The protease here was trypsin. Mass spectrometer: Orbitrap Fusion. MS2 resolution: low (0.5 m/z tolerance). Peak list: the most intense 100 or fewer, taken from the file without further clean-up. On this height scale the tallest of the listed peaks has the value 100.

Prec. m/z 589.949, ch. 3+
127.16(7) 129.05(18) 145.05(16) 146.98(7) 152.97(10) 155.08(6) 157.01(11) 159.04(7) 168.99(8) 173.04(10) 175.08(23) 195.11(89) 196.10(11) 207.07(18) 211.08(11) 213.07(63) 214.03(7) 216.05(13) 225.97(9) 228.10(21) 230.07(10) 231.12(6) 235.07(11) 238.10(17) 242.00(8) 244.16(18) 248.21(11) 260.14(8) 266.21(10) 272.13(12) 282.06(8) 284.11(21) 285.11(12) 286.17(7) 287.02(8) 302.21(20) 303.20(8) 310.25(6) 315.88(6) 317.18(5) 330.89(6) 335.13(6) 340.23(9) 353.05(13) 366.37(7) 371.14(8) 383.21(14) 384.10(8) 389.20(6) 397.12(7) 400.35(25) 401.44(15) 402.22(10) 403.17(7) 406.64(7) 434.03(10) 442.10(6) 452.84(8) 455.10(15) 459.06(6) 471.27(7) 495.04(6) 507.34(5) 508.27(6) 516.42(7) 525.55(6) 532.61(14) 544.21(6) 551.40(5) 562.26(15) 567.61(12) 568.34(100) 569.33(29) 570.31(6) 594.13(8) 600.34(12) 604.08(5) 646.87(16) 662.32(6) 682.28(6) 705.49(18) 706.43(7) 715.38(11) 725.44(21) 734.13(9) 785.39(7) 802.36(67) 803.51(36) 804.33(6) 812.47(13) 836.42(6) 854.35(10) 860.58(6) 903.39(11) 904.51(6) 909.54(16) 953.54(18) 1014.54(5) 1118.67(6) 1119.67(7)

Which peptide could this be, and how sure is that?
1. [+42.0106]-STASSSSSQTPHPAPQR, high

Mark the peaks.
y(1): 175.08
y(3): 400.35
y(4): 471.27
y(5): 568.34
y(6): 705.49
y(7): 802.36
y(8): 903.39
y(9)++: 516.42
y(10): 1118.67
y(12)++: 646.87
y(14)++: 734.13
b(3): 302.21
b(4): 389.20
b(4)++: 195.11
b(11)++: 532.61
y(3)-NH3: 383.21
b(2)-H2O: 213.07
b(3)-H2O: 284.11
b(4)-H2O: 371.14
y(5) M+1: 569.33
y(6) M+1: 706.43
y(7) M+1: 803.51
y(8) M+1: 904.51

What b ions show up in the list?
b3, b4 and b11.

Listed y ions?
y1, y3, y4, y5, y6, y7, y8, y9, y10, y12 and y14.